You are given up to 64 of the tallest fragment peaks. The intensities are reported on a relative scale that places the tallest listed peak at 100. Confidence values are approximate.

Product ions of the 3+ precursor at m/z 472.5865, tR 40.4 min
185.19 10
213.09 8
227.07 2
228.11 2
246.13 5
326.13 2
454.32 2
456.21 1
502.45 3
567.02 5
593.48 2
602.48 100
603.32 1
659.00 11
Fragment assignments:
502.45  y(9)^2+
567.02  y(10)^2+ +E
602.48  y(11)^2+ +A
659.00  y(12)^2+ +L
185.19  a(2)
Candidate: VLAEFASMAALHR
Confidence in the match: 90%
Theoretical neutral mass: 1414.7391 Da; Explained intensity: 84%; Cleavages seen: 4 of 12; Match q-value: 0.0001; Neutral mass: 1414.738 Da; Order not shown by the fragments: F5-R13

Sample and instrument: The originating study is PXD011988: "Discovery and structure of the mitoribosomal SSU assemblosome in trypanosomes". organism=Trypanosoma brucei brucei TREU927. The sample: strain: TREU927; material: affinity-purified mitoribosomal small subunit assembly intermediate. Enzyme used for proteolysis: trypsin. Measurements were performed with LTQ Orbitrap Elite as the instrument. The fragment scans are low resolution (about ±0.5 m/z).